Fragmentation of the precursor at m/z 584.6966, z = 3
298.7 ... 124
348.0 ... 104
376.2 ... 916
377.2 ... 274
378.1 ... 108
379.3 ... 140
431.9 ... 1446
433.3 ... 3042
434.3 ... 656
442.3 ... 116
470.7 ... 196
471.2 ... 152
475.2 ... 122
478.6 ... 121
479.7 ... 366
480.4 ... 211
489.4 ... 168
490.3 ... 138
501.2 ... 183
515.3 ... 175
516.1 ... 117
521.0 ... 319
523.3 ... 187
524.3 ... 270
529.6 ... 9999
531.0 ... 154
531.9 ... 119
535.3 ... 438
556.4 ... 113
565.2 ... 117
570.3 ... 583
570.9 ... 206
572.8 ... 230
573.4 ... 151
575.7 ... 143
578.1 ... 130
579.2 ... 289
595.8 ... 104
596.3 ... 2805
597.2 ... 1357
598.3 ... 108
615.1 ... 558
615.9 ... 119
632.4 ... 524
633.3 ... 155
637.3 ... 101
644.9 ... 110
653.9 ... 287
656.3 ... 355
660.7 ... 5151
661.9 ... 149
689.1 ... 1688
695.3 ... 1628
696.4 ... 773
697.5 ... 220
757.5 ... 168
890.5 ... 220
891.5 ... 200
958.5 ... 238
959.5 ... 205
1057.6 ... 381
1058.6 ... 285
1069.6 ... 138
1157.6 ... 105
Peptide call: [TMT6plex]-VLTITSNVVYGK[TMT6plex]
How sure: confident, 99%
Modifications: a TMT 6/10/11-plex tag on the N-terminus and a TMT 6/10/11-plex tag on K12; Explained intensity: 74%; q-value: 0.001; From protein: Formate acetyltransferase 1 (pflB, P09373); Residues: 604-615; Species: Escherichia coli; Cleavage: one end was not made by the enzyme
Identified fragments: {"y1": 376.2, "y1 isotope": 377.2, "y2": 433.3, "y2 isotope": 434.3, "b7++": 479.7, "b8++": 529.6, "y3": 596.3, "y3 isotope": 597.2, "b4": 656.3, "b10++": 660.7, "b11++": 689.1, "y4": 695.3, "y4 isotope": 696.4, "b7": 958.5, "b8": 1057.6, "b8 isotope": 1058.6}

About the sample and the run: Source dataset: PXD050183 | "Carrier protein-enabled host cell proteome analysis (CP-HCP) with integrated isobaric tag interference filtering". Taxon: Escherichia coli. The study tests how a high-abundance recombinant protein (BSA) interferes with quantification of E. coli host cell proteins in TMT-multiplexed carrier-proteome experiments. It compares MS2 and MS3 (SPS with real-time search) acquisition methods and introduces an interference detection channel to flag co-isolation and co-fragmentation. Sample details: strain: DH5-alpha; material: cell lysate digest; medium: LB broth. The protease used was trypsin. Instrument: Orbitrap Fusion; fragmentation: CID. Fragment m/z values are accurate only to about 0.5.